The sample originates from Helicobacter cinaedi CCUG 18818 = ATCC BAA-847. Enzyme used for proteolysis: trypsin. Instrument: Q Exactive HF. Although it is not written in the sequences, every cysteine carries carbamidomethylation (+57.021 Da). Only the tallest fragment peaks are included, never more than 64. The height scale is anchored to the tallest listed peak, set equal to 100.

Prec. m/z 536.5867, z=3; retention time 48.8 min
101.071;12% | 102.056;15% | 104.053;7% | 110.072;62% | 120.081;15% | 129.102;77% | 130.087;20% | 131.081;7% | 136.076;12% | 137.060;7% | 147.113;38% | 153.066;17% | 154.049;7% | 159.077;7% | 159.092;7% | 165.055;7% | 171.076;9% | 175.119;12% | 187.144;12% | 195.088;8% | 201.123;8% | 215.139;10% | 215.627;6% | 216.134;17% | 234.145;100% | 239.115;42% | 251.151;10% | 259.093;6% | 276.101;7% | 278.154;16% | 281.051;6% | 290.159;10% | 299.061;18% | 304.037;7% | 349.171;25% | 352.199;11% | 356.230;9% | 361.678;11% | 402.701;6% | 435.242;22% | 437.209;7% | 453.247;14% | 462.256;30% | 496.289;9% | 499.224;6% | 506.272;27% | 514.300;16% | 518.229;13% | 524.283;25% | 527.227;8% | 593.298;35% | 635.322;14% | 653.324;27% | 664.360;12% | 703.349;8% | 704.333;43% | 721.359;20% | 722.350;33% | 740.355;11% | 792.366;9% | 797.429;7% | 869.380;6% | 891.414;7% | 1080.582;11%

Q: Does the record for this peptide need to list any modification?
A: Yes, the peptide has oxidation on M8.

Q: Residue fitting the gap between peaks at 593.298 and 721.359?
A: Difference 128.061, in line with glutamine (Q) (residue mass 128.059).

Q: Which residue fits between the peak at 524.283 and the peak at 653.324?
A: Difference 129.041, in line with glutamate (E) (residue mass 129.043).

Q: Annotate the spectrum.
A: 101.071 is Q immonium | 102.056 is E immonium | 104.053 is M immonium | 110.072 is H immonium | 129.102 is y1-H2O | 130.087 is y1-NH3 | 147.113 is y1 | 187.144 is int. TI-CO | 215.139 is int. TI | 216.134 is y2-H2O | 234.145 is y2 | 239.115 is b2 | 276.101 is int. M[Oxidation]Q | 349.171 is y3 | 352.199 is b3 | 361.678 is b7-H2O++ | 435.242 is b4-H2O | 453.247 is b4 | 462.256 is y4 | 496.289 is a5 | 499.224 is b9-H2O++ | 506.272 is b5-H2O | 524.283 is b5 | 593.298 is y5 | 635.322 is b6-H2O | 653.324 is b6 | 703.349 is y6-H2O | 704.333 is y6-NH3 | 721.359 is y6 | 722.350 is b7-H2O | 740.355 is b7 | 869.380 is b8-H2O

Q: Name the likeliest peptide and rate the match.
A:
- HTITAESM[Oxidation]QMLDSK (99%)